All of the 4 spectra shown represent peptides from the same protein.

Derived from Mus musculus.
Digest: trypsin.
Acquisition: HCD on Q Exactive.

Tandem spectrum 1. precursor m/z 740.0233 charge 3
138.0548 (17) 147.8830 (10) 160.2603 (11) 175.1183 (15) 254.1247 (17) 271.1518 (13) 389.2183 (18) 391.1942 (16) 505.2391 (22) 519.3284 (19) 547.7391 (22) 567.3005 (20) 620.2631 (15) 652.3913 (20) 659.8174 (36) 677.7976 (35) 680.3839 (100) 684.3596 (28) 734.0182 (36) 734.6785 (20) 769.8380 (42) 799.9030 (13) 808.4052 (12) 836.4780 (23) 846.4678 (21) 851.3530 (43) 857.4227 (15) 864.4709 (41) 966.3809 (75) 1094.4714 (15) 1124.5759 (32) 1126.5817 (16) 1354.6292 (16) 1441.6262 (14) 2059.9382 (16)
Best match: NRPAGAIPSPYKDGSSN[+0.9840]NSER - probable, 90%; or NRPAGAIPSPYKDGSSNN[+0.9840]SER - outside chance, 10%
The doubt is over which residue is modified.
Peak labels (first sequence):
175.1183  y1
391.1942  y3
505.2391  y4
620.2631  y5
851.3530  y8
966.3809  y9
1094.4714  y10
547.7391  y10++
677.7976  y12++
1441.6262  y13
769.8380  y14++
271.1518  b2
567.3005  b6
680.3839  b7
389.2183  b8++
864.4709  b9
1124.5759  b11
684.3596  b13++
799.9030  b16++
857.4227  b17++
254.1247  b2-NH3
846.4678  b9-H2O
652.3913  a7
836.4780  a9
734.0182  prec-H2O+++

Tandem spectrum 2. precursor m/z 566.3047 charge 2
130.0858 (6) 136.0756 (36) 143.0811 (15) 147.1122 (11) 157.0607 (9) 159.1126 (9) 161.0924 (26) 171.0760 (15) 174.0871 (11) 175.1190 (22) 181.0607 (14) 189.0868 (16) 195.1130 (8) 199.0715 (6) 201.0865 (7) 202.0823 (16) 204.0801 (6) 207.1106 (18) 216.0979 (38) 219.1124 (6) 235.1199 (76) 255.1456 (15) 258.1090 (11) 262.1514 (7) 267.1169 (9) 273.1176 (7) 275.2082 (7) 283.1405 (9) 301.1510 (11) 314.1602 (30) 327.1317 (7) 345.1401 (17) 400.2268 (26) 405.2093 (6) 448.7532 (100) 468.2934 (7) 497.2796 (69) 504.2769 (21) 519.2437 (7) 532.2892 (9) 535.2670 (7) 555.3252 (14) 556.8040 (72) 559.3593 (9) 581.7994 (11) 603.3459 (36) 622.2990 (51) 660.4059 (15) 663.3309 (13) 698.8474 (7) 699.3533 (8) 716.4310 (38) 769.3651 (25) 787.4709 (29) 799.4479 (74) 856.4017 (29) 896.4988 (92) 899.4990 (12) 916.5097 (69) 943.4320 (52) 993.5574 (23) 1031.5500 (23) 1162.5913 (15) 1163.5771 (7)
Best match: SQEALVVTER - secure, 99%
Peak labels:
175.1190  y1
405.2093  y3
504.2769  y4
603.3459  y5
716.4310  y6
787.4709  y7
916.5097  y8
216.0979  b2
345.1401  b3
199.0715  b2-NH3
327.1317  b3-H2O

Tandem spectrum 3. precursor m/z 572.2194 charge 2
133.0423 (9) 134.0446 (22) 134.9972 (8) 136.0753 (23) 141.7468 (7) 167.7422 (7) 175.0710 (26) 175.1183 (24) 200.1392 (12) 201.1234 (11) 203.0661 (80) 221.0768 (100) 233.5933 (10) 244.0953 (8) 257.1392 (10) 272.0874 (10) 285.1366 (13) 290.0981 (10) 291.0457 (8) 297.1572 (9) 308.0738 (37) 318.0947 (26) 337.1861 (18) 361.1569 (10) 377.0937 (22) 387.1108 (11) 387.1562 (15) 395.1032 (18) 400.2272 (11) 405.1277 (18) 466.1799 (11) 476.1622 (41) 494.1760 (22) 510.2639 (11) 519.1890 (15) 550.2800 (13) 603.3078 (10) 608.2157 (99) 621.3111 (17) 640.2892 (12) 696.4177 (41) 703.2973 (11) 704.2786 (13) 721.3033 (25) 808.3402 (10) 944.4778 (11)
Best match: C[+57.0215]M[+15.9949]SVNLSDSD - secure, 99%
Peak labels:
134.0446  y1
221.0768  y2
308.0738  b2
395.1032  b3
494.1760  b4
608.2157  b5
721.3033  b6
808.3402  b7
203.0661  y2-H2O
318.0947  y3-H2O
405.1277  y4-H2O
377.0937  b3-H2O
476.1622  b4-H2O
703.2973  b6-H2O
704.2786  b6-NH3
133.0423  a1
466.1799  a4
201.1234  int. LS
272.0874  int. SDS-H2O
290.0981  int. SDS

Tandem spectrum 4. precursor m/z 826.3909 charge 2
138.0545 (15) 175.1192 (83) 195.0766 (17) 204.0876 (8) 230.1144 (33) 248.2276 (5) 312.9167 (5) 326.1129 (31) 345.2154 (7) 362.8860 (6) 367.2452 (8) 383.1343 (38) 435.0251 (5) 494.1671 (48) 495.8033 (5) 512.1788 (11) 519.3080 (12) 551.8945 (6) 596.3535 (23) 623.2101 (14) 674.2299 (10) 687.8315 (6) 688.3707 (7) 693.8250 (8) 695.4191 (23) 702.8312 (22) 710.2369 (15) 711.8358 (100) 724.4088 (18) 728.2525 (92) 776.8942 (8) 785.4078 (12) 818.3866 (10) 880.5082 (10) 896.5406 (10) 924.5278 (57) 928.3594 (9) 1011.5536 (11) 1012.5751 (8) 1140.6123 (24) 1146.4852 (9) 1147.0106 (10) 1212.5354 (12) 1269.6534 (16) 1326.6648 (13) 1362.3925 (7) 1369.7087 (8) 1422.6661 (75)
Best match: TQPLRQTVSEEGC[+47.9847]R - probable, 90%
Peak labels:
175.1192  y1
326.1129  y2
383.1343  y3
512.1788  y4
728.2525  y6
928.3594  y8
1212.5354  y10
1422.6661  y12
711.8358  y12++
230.1144  b2
596.3535  b5
724.4088  b6
924.5278  b8
1011.5536  b9
1140.6123  b10
1269.6534  b11
1326.6648  b12
494.1671  y4-H2O
623.2101  y5-H2O
710.2369  y6-H2O
702.8312  y12-H2O++
367.2452  int. PLR
695.4191  int. PLRQTV

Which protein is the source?
Gremlin-2 (Grem2, O88273).

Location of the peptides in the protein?
NRPAGAIPSPYKDGSSNNSER (24-44), SQEALVVTER (56-65), TQPLRQTVSEEGCR (75-88), CMSVNLSDSD (157-166).

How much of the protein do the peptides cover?
They account for 55 of the protein's 168 residues (33%).